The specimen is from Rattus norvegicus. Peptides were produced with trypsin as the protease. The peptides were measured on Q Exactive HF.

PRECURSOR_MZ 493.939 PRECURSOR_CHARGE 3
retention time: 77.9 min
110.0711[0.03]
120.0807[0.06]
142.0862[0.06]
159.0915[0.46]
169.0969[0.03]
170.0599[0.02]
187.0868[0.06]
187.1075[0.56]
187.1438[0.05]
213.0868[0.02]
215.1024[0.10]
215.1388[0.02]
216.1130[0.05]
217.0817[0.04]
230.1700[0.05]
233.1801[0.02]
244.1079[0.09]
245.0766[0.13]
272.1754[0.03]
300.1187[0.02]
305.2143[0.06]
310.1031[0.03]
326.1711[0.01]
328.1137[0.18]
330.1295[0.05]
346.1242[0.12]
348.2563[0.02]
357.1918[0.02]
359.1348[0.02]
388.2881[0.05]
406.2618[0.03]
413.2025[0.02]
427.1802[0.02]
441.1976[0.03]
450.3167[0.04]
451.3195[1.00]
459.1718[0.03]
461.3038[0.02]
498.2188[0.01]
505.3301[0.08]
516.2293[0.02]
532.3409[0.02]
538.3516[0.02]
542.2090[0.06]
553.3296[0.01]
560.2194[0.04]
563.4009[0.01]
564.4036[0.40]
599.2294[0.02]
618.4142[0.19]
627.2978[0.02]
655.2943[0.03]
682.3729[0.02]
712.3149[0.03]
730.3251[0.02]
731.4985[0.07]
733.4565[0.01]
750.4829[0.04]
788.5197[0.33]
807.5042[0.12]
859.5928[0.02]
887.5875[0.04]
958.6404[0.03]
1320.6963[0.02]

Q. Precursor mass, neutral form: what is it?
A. Using (m/z − 1.00728) × 3, the mass is 1478.795 Da.

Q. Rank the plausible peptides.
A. DVDETIGWIK[TMTpro]
Assignment confidence: very high

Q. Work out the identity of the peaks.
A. y1 (451.3195) | y2 (564.4036) | y3 (750.4829) | y4 (807.5042) | b2 (215.1024) | b3 (330.1295) | b4 (459.1718) | b5 (560.2194) | b7 (730.3251) | y3-NH3 (733.4565) | b5-H2O (542.2090) | b6-H2O (655.2943) | b7-H2O (712.3149) | a2 (187.1075) | int. TI-CO (187.1438) | int. TI (215.1388) | int. GW-CO (216.1130) | int. DE-CO (217.0817) | int. GW (244.1079) | int. DE (245.0766) | int. DET-H2O (328.1137) | int. DET (346.1242) | int. IGW (357.1918) | imm. W (159.0915) | whole tag (305.2143)

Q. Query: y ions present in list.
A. y1, y2, y3 and y4.

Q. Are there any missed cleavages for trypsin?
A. None were missed.

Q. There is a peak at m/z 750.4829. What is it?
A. The signal at m/z 750.4829 corresponds to y3, namely the last 3 residues (WIK), charge 1+.

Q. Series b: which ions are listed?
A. b2, b3, b4, b5 and b7.